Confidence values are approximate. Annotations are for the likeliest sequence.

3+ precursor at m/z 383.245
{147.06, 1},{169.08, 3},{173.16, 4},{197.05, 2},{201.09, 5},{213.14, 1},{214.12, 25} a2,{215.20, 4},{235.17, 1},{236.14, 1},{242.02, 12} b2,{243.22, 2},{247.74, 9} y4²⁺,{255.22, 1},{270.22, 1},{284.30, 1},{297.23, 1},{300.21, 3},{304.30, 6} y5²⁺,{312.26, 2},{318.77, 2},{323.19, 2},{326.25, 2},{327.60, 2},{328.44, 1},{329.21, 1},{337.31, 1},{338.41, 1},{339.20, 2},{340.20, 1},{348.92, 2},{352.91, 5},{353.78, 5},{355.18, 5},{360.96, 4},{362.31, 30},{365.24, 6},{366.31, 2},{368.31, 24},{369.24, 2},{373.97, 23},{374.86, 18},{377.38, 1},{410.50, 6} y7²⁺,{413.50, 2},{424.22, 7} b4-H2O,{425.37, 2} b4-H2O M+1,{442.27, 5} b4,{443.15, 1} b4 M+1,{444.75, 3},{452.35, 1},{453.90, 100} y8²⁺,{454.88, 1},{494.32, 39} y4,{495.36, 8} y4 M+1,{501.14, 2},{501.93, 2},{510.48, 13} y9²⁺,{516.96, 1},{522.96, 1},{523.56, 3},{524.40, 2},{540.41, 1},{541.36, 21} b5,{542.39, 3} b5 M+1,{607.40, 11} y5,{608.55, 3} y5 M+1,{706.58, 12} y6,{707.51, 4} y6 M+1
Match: (+57.02)-ALSLVLPHLK
P(correct): 85%
Modified residues: carbamidomethylation on the N-terminus
Backbone bonds with an ion: 6 of 9
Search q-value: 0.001
Species: Bacillus subtilis
Precursor neutral mass: 1146.713 Da
Stretches of unproven order: P7-K10

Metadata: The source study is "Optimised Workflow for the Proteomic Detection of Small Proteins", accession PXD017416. Sample source (organism): Bacillus subtilis subsp. subtilis str. 168. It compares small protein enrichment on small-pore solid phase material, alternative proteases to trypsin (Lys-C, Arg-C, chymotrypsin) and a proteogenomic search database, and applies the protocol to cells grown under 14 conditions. Protein cleavage by trypsin. Fragmentation type: CID. Fragment masses are of low resolution, good to about 0.5 m/z.